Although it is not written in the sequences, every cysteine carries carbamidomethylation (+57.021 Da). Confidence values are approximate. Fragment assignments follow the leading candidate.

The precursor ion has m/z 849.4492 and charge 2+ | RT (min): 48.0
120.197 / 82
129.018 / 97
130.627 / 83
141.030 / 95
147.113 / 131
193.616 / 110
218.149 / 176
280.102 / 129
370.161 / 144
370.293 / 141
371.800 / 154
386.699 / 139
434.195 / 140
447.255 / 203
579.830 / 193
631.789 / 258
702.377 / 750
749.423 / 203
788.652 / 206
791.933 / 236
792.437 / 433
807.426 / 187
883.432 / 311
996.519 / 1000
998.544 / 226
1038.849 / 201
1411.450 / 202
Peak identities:
ion	m/z
y1	147.113
y2	218.149
y5	447.255
y8	702.377
y17++	791.933
y17++ isotope	792.437
b9	883.432
b10	996.519
Proposed sequence: DGRGAAQNIIPASTGAAK
Reliability: 90%
Lower-ranked matches: none found
Molecular formula: C70H120N24O25 | Calculated mass: 1696.8856 Da | Precursor mass error: -1.1 ppm | Share of listed intensity explained: 52% | Bonds covered: 6 of 17 | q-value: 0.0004 | Observed mass: 1696.884 Da | Order not fixed by the main ion series: G2-I9, P11-S13, T14-A16

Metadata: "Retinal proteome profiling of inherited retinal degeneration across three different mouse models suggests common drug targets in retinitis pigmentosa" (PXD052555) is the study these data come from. The origin of the sample is Mus musculus. Digestion protease: trypsin. The mass spectrometer used was Q Exactive, with HCD as the fragmentation method.